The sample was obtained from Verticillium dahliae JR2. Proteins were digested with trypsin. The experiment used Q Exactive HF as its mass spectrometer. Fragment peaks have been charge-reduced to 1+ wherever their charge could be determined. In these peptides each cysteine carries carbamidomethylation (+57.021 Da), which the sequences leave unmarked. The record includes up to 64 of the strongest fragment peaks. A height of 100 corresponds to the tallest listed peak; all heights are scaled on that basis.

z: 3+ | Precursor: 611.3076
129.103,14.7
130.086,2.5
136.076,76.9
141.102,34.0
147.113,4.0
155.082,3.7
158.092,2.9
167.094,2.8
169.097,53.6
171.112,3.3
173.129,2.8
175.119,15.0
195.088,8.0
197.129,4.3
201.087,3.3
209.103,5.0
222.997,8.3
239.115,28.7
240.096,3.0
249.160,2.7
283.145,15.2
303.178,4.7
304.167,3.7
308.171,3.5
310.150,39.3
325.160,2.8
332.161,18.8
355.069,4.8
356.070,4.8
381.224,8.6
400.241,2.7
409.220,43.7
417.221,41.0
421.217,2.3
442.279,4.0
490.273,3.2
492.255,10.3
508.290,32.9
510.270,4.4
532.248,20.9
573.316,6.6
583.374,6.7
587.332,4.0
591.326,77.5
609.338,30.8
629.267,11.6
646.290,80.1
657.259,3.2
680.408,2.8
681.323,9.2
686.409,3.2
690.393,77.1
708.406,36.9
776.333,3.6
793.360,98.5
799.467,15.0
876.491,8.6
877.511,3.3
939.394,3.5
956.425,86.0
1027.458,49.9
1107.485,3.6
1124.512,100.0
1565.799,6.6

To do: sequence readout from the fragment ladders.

The precursor sits at m/z 611.3076 with charge 3+, so the neutral mass is 1830.901 Da.

y ladder (C-terminus first), start = water + proton (19.018):
y1 175.119: +156.101 = R
y2 303.178: +128.059 = Q
y3 417.221: +114.043 = N
y4 532.248: +115.027 = D
y5 646.290: +114.042 = N
y6 793.360: +147.070 = F
y7 956.425: +163.065 = Y
y8 1027.458: +71.033 = A
y9 1124.512: +97.054 = P
What is left from the last y ion to MH+: 707.40 = residues not identified by this step

From a start of one proton (1.007), the b ions read from the N-terminal end:
b2 239.115: +238.108 = tentatively H + T, order unknown
b3 310.150: +71.035 = A
b4 409.220: +99.070 = V
b5 508.290: +99.070 = V
b6 609.338: +101.048 = T
b7 708.406: +99.068 = V
b9 876.491: +168.085 = tentatively A + P, order unknown

That gives [238.108]AVVTVPAYFNDNQR; these steps do not settle the rest.

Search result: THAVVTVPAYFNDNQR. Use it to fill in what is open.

The gap of 238.108 is TH, calculated 238.107.
Its calculated mass is 1830.901 Da, and the precursor gives 1830.901.

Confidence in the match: 0.99
Annotated peaks:
* 136.076 = imm Y
* 141.102 = int(PA-CO)
* 158.092 = y1-NH3+
* 169.097 = int(PA)
* 171.112 = int(AV)
* 175.119 = y1+
* 197.129 = int(VP)
* 209.103 = int(HA)
* 239.115 = b2+
* 303.178 = y2+
* 308.171 = int(HAV)
* 310.150 = b3+
* 332.161 = int(PAY)
* 381.224 = a4+
* 409.220 = b4+
* 417.221 = y3+
* 490.273 = b5-H2O+
* 508.290 = b5+
* 532.248 = y4+
* 591.326 = b6-H2O+
* 609.338 = b6+
* 629.267 = y5-NH3+
* 646.290 = y5+
* 680.408 = a7+
* 690.393 = b7-H2O+
* 708.406 = b7+
* 776.333 = y6-NH3+
* 793.360 = y6+
* 876.491 = b9+
* 939.394 = y7-NH3+
* 956.425 = y7+
* 1027.458 = y8+
* 1107.485 = y9-NH3+
* 1124.512 = y9+